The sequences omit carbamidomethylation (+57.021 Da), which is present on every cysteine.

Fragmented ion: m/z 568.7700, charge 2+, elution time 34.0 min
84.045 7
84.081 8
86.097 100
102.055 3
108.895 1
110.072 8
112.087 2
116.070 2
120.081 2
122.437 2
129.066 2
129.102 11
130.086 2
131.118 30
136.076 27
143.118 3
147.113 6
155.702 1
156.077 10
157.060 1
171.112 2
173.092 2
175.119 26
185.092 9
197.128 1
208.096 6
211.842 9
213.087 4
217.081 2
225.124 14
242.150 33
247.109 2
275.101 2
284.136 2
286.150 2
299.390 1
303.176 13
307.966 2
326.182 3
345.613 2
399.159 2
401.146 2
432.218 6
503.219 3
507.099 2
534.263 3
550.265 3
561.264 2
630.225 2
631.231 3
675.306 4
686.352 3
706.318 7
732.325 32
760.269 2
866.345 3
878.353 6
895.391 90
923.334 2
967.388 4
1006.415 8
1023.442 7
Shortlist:
1) IQYGNEEQR - almost certain
Mods: none; Calculated monoisotopic mass: 1135.5258 Da; Error: -0.3 ppm; Matched intensity: 69%; Backbone bonds with an ion: 8 of 8; From protein: Pumilio homolog 3 (PUM3, Q15397); Location: 187-195; Organism: Homo sapiens; Neutral mass: 1135.525 Da; Order taken from the database: none
Marked peaks:
175.119  y1
303.176  y2
432.218  y3
561.264  y4
675.306  y5
732.325  y6
895.391  y7
1023.442  y8
242.150  b2
286.150  y2-NH3
878.353  y7-NH3
1006.415  y8-NH3
503.219  y8-H2O++
225.124  b2-NH3
84.045  imm(E-H2O)
86.097  imm(L/I)
102.055  imm(E)
112.087  imm(R-NH3)
136.076  imm(Y)

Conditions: The sample material stems from Homo sapiens. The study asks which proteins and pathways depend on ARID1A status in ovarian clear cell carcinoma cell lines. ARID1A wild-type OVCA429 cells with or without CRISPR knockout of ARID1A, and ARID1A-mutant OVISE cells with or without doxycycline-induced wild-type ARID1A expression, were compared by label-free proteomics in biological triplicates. Sample conditions: strain: OVISE; material: cultured cells; genotype: ARID1A mutant with tet-inducible wild-type ARID1A; treatment: doxycycline (ARID1A induction); dose: 1 µg/ml; time: 96 h; medium: RPMI 1640 with 10% fetal calf serum. Dissociation method: HCD.